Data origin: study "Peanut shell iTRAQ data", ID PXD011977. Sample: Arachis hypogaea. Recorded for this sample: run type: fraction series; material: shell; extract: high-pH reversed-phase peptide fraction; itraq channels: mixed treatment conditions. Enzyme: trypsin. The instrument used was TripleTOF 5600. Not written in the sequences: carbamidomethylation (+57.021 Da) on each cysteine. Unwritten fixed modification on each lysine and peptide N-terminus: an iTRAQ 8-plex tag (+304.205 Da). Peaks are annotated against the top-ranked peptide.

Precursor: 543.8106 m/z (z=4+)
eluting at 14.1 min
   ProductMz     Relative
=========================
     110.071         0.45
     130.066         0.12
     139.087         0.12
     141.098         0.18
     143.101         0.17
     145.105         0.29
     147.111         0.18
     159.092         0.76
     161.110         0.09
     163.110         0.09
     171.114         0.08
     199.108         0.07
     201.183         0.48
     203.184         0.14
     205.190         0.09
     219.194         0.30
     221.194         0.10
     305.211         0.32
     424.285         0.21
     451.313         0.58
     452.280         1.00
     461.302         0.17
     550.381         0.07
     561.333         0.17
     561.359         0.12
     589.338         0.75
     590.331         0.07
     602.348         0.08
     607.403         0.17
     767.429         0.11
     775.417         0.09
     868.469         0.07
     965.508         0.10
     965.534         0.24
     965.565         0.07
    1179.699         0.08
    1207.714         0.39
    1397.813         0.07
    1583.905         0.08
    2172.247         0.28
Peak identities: 110.071 -> immonium H, 159.092 -> immonium W, 171.114 -> internal PT-CO, 199.108 -> internal PT, 305.211 -> intact tag, 424.285 -> a(1), 451.313 -> y(1), 452.280 -> b(1), 550.381 -> y(2), 561.333 -> a(2), 589.338 -> b(2), 607.403 -> y(3), 767.429 -> y(4), 775.417 -> b(3), 868.469 -> y(5), 965.534 -> y(6), 1179.699 -> a(4), 1207.714 -> b(4), 1397.813 -> y(7), 1583.905 -> y(8), 2172.247 -> p
Candidates, best first:
* FHWKPTCGVK, confident
Modifications: only the fixed ones
Molecular formula: C80[13C]21H158N25[15N]3O22S
Precursor mass error: -14.2 ppm
Protein's organism: Arachis hypogaea
Neutral mass: 2171.213 Da
Residues the ladder does not order: none